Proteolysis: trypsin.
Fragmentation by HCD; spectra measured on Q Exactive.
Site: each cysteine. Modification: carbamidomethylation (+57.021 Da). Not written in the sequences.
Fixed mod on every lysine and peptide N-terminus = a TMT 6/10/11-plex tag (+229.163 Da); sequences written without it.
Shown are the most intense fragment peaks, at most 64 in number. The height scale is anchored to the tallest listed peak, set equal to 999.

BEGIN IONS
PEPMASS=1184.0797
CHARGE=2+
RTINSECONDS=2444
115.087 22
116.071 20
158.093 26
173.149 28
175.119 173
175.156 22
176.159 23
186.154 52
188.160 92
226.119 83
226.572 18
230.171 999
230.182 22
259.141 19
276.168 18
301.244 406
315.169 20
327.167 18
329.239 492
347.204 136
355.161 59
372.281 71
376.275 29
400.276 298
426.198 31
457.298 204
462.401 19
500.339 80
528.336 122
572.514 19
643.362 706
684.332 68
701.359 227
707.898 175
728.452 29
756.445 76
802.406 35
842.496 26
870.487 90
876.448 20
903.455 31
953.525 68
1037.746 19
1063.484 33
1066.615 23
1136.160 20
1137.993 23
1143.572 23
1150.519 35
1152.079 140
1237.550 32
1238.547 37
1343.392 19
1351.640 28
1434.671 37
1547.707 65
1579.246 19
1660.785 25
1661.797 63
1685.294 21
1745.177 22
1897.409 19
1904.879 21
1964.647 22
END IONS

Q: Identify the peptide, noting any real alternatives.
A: VAGADINM[+15.9949]LSSCTTPQEATR
Estimated confidence: very strong

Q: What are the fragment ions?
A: y(1)-NH3+ = 158.093 | y(1)+ = 175.119 | internal PQ = 226.119 | tag ion = 230.171 | y(2)-NH3+ = 259.141 | y(2)+ = 276.168 | a(1)+ = 301.244 | internal TPQ = 327.167 | b(1)+ = 329.239 | y(3)+ = 347.204 | internal PQE = 355.161 | a(2)+ = 372.281 | b(2)+ = 400.276 | internal PQEA = 426.198 | b(3)+ = 457.298 | a(4)+ = 500.339 | b(4)+ = 528.336 | b(5)+ = 643.362 | y(6)-NH3+ = 684.332 | y(6)+ = 701.359 | a(6)+ = 728.452 | b(6)+ = 756.445 | y(7)+ = 802.406 | a(7)+ = 842.496 | b(7)+ = 870.487 | y(8)+ = 903.455 | b(8)-CH4SO+ = 953.525 | y(9)+ = 1063.484 | b(9)-CH4SO+ = 1066.615 | y(10)+ = 1150.519 | precursor-CH4SO++ = 1152.079 | y(11)+ = 1237.550 | y(11)+ M+1 = 1238.547 | y(14)-CH4SO+ = 1547.707

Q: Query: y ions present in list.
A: y1, y2, y3, y6, y7, y8, y9, y10 and y11.